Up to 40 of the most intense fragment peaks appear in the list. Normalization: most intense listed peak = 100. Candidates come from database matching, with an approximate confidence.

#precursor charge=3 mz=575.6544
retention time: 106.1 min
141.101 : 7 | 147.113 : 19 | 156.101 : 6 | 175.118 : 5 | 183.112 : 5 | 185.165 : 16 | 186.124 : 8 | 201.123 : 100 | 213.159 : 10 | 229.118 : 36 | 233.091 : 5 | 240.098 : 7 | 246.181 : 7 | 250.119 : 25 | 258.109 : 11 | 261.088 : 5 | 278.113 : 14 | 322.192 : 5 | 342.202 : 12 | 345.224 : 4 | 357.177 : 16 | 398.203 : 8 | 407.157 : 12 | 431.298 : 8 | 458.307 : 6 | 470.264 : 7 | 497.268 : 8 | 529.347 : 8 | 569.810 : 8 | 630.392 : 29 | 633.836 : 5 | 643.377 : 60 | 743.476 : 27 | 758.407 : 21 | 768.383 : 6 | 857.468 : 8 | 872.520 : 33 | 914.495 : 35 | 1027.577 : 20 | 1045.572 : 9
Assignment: DIIVEQLGVDPDK(cam)VK
Assignment confidence: 0.90
Error: +3.3 ppm | Intensity explained: 67% | Source protein: Acyl carrier protein (acpP, Q6MLJ8) | Protein positions: 9-23 | Species: Bdellovibrio bacteriovorus | Order taken from the database: D1-I2, V4-Q6, P11-D12
Matched peaks:
147.113,y1
185.165,int(IV-CO)
201.123,a2
213.159,int(IV)
229.118,b2
240.098,int(EQ-H2O)
246.181,y2
258.109,int(EQ)
322.192,y5^2
342.202,b3
357.177,int(VEQ)
398.203,int(PDK(cam))
431.298,y3
470.264,int(IVEQ)
497.268,int(PDK(cam)V)
569.810,y10-NH3^2
633.836,y11-H2O^2
643.377,y5
758.407,y6
857.468,y7
914.495,y8
1027.577,y9

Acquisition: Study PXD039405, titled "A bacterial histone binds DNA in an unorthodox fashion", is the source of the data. Recorded for this sample: organism: Bdellovibrio bacteriovorus; material: cells; extract: whole cell extract; method: Q Exactive, HCD, 120 min gradient. Enzymatic digestion was performed using trypsin. For these spectra the fragmentation method was HCD.